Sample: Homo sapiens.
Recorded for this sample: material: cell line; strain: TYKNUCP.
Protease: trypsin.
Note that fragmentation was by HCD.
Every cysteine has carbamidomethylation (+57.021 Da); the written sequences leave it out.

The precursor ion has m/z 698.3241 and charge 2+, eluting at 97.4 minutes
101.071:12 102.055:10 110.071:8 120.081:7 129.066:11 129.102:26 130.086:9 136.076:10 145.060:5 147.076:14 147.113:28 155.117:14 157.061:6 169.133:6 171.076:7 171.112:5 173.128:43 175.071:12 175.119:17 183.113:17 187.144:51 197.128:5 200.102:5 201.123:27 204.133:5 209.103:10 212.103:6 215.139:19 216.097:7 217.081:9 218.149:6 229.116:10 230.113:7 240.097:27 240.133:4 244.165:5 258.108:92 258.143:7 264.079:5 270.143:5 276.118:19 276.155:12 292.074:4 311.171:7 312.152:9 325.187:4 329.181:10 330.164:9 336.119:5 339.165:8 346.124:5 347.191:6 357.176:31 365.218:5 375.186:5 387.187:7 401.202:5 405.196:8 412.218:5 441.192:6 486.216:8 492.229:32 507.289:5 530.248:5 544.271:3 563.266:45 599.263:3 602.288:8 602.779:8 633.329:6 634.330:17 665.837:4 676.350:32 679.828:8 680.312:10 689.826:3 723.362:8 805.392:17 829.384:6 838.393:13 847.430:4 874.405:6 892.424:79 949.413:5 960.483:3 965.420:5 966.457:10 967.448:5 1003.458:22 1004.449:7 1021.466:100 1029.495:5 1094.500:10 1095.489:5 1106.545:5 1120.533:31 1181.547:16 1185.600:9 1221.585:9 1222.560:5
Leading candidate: SSTVESEIASEEK (confident)
Elemental formula: C56H94N14O27; Theoretical neutral mass: 1394.6413 Da; Cleavages seen: 11 of 12
Interpreted peaks:
- E immonium, 102.06
- y1-18, 129.10
- y1-17, 130.09
- a2, 147.08
- y1, 147.11
- b2-18, 157.06
- int(TV-28), 173.13
- b2, 175.07
- int(TV-18), 183.11
- int(TV), 201.12
- int(ES), 217.08
- int(VE), 229.12
- b3-18, 258.11
- y2-18, 258.14
- b3, 276.12
- y2, 276.16
- y6-17^2, 330.16
- int(ESE), 346.12
- a4, 347.19
- b4-18, 357.18
- b4, 375.19
- y3-18, 387.19
- int(SEIA), 401.20
- y3, 405.20
- b5-18, 486.22
- y4, 492.23
- y5, 563.27
- y11-18^2, 602.29
- y11-17^2, 602.78
- y6, 676.35
- y7, 805.39
- y8, 892.42
- y9-18, 1003.46
- y9-17, 1004.45
- y9, 1021.47
- y10, 1120.53
- y11, 1221.59